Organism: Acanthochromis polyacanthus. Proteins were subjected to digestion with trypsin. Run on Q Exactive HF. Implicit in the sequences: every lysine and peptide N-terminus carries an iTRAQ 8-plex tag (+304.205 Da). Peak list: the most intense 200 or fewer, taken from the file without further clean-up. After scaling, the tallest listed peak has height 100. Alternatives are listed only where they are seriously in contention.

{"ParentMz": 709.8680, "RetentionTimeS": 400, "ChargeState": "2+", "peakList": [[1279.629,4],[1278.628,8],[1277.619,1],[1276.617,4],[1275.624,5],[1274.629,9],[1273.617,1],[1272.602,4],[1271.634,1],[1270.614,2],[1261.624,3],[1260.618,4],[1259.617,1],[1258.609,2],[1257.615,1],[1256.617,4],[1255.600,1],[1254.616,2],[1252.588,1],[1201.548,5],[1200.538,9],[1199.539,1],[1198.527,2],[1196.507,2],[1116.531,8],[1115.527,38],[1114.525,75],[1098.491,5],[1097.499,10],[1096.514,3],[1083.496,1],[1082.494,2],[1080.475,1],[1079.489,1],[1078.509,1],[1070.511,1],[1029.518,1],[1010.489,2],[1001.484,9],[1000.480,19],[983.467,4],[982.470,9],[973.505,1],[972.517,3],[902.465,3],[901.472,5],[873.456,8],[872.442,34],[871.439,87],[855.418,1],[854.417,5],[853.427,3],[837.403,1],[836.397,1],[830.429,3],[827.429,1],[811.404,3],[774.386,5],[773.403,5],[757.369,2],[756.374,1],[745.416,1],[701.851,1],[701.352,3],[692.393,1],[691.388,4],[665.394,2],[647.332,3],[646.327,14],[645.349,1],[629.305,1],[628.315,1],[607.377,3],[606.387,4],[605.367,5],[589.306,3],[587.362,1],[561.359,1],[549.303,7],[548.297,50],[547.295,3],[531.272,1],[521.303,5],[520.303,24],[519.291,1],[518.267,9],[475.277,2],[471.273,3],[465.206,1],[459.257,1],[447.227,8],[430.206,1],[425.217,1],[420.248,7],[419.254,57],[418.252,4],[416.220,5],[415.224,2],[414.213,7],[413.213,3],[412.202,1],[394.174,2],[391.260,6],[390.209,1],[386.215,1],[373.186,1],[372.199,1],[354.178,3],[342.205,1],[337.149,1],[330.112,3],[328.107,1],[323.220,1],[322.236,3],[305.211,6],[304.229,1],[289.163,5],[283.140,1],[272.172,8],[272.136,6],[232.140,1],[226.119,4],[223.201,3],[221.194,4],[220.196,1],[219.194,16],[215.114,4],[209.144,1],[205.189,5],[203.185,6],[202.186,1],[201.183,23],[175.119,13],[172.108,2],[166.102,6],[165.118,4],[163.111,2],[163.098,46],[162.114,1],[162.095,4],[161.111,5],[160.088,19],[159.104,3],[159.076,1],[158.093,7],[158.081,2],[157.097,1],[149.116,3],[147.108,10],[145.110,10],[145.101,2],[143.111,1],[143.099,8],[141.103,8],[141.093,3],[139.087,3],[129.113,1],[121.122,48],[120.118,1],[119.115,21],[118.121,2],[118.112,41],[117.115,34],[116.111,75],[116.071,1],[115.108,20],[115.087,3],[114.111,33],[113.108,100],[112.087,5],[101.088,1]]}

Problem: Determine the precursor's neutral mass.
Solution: Neutral mass = 2 × (m/z − 1.00728) = 1417.721 Da.

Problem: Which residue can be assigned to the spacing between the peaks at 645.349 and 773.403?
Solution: Delta = 128.054; match: glutamine (Q) (residue mass 128.059).

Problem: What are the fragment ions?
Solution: 175.12 [y1]; 232.14 [y2]; 289.16 [y3]; 390.21 [y4]; 447.23 [y5]; 518.27 [y6]; 589.31 [y7]; 646.33 [y8]; 774.39 [y9]; 871.44 [y10]; 1000.48 [y11]; 419.25 [b1]; 548.30 [b2]; 645.35 [b3]; 773.40 [b4]; 830.43 [b5]; 901.47 [b6]; 972.52 [b7]; 1029.52 [b8]; 158.09 [y1-NH3]; 215.11 [y2-NH3]; 272.14 [y3-NH3]; 372.20 [y4-H2O]; 373.19 [y4-NH3]; 430.21 [y5-NH3]; 629.31 [y8-NH3]; 757.37 [y9-NH3]; 853.43 [y10-H2O]; 854.42 [y10-NH3]; 982.47 [y11-H2O]; 531.27 [b2-NH3]; 628.32 [b3-NH3]; 756.37 [b4-NH3]; 391.26 [a1]; 520.30 [a2]; 745.42 [a4]; 701.35 [precursor-NH3²⁺]; 159.08 [GT internal]; 226.12 [PQ internal]; 283.14 [PQG internal]; 354.18 [PQGA internal]; 425.22 [PQGAA internal]; 112.09 [imm R-NH3]; 129.11 [imm R]; 305.21 [tag ion]; 113.11 [tag reporter]; 114.11 [tag reporter]; 115.11 [tag reporter]; 116.11 [tag reporter]; 117.12 [tag reporter]; 118.11 [tag reporter]; 118.12 [tag reporter]; 119.12 [tag reporter]; 120.12 [tag reporter]; 121.12 [tag reporter]; 521.30 [a2 isotope]; 549.30 [b2 isotope]; 647.33 [y8 isotope]; 701.85 [precursor-NH3²⁺ isotope]; 855.42 [y10-NH3 isotope]; 872.44 [y10 isotope]; 983.47 [y11-H2O isotope]; 1001.48 [y11 isotope]

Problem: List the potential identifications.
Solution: NEPQGAAGTGGR - 99%

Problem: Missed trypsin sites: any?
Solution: No site was missed.